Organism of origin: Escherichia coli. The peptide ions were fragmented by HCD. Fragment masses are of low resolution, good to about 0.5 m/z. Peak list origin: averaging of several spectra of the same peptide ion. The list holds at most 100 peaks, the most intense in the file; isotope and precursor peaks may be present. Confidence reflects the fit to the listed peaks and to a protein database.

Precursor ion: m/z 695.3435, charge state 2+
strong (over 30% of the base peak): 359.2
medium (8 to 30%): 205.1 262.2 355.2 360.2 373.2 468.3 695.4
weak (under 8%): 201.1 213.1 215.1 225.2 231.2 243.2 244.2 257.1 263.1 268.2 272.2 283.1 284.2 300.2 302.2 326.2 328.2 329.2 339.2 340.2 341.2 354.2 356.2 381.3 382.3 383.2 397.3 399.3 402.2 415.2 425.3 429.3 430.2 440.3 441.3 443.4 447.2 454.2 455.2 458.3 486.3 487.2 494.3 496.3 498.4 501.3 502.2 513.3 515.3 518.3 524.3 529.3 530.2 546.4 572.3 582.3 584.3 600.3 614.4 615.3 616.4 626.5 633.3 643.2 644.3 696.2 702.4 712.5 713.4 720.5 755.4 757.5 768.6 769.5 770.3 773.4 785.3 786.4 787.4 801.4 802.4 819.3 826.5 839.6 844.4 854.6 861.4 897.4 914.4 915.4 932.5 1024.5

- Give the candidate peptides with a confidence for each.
  * AAETIFNGGAVPGW: 0.99

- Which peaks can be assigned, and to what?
  m/z 205.1: y1
m/z 262.2: y2
m/z 359.2: y3
m/z 529.3: y5
m/z 272.2: b3
m/z 373.2: b4
m/z 486.3: b5
m/z 633.3: b6
m/z 861.4: b9
m/z 932.5: b10
m/z 341.2: y3-H2O
m/z 440.3: y4-H2O
m/z 355.2: b4-H2O
m/z 468.3: b5-H2O
m/z 844.4: b9-NH3
m/z 914.4: b10-H2O
m/z 356.2: b4-H2O+i
m/z 360.2: y3+i
m/z 487.2: b5+i

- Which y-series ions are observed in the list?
  y1, y2, y3 and y5.

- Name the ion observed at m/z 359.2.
  At m/z 359.2: y3, corresponding to the last 3 residues (PGW), charge 1+.

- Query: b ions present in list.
  b3, b4, b5, b6, b9 and b10.